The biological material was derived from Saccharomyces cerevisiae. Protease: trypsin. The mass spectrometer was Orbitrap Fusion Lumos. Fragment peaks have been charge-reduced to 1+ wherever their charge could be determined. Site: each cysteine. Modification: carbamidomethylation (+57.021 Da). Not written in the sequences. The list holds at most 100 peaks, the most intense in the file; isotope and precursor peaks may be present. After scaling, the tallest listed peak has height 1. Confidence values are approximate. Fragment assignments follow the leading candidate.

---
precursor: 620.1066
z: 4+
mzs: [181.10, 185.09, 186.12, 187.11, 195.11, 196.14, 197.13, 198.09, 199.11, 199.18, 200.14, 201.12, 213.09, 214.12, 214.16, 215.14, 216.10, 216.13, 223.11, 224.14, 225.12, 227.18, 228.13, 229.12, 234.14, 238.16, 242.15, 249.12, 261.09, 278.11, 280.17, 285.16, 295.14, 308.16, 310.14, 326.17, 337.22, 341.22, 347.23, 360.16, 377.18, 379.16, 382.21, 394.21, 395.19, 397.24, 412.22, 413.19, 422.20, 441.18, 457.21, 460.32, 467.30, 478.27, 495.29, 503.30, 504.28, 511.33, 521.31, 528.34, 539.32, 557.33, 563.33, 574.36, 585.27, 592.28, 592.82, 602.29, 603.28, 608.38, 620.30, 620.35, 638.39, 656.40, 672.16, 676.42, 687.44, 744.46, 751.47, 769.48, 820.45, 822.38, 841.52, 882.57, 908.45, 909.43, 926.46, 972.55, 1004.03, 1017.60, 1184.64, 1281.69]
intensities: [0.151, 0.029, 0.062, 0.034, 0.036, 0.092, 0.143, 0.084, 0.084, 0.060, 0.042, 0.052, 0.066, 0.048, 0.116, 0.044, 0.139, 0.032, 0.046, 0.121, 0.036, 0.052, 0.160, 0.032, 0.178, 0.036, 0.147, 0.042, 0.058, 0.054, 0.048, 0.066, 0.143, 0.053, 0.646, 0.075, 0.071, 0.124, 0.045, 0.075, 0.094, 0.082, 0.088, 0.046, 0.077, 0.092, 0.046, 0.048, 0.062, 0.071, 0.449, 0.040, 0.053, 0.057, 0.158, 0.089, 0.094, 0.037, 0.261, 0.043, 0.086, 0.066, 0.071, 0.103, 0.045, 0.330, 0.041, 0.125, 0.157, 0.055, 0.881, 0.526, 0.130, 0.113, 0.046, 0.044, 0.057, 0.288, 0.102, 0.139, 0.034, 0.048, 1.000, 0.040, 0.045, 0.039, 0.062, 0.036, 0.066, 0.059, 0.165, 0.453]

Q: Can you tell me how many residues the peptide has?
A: Residues: 23.

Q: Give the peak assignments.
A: {"214.16": "a2+", "216.13": "y2-H2O+", "224.14": "b2-H2O+", "225.12": "b2-NH3+", "234.14": "y2+", "242.15": "b2+", "285.16": "int(GIN)", "310.14": "int(PPD)", "337.22": "b3-H2O+", "341.22": "int(LLN)", "347.23": "y3+", "382.21": "int(PGIN)", "412.22": "int(NVTP)", "441.18": "int(PPDM)", "460.32": "y4+", "478.27": "y9-NH3++", "495.29": "int(PGINL)", "539.32": "b5-H2O+", "557.33": "b5+", "574.36": "y5+", "592.82": "y11++", "608.38": "int(PGINLI)", "638.39": "b6-H2O+", "656.40": "b6+", "687.44": "y6+", "744.46": "y7+", "751.47": "b7-H2O+", "769.48": "b7+", "841.52": "y8+", "882.57": "b8+", "972.55": "y9+", "1184.64": "y11+", "1281.69": "y12+"}

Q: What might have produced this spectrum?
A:
1) QIITTVLLNVTPPDMPGINLISK, 99%

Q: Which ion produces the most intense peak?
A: m/z 841.52, ion y8+, the last 8 residues (PGINLISK), charge 1+.

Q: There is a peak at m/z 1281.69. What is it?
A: The ion y12+ gives the peak at m/z 1281.69; it corresponds to the last 12 residues (PPDMPGINLISK), charge 1+.

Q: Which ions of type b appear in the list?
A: b2, b5, b6, b7 and b8.